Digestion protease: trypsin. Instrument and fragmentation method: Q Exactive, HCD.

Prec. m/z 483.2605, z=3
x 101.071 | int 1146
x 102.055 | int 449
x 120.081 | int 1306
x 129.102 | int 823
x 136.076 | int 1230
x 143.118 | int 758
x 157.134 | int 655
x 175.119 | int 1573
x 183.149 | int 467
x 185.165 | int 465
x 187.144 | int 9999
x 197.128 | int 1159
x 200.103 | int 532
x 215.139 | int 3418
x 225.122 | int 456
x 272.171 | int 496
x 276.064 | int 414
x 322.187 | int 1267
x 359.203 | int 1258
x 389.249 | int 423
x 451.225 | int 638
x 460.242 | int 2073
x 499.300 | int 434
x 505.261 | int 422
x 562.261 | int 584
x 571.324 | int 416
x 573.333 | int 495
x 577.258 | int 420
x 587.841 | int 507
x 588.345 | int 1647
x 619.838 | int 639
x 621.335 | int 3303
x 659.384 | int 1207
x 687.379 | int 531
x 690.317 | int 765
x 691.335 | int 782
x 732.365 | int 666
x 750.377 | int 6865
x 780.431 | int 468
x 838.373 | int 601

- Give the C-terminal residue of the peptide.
  The residue is arginine (R).

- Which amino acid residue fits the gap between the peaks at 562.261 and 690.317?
  They sit 128.056 apart, and that matches glutamine (Q) (residue mass 128.059).

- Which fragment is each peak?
  175.119 y1 +R, 389.249 y3 +LT, 588.345 y5 +QA, 659.384 y6 +A, 562.261 b5, 690.317 b6 +Q, 571.324 y5-NH3, 101.071 Q immonium, 136.076 Y immonium

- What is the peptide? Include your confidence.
  YQQAAQVAQALTR, probability 0.99

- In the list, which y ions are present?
  y1, y3, y5 and y6.

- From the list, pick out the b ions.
  b5 and b6.

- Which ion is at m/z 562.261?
  m/z 562.261, ion b5, the first 5 residues (YQQAA), charge 1+.

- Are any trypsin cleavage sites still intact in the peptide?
  There are none.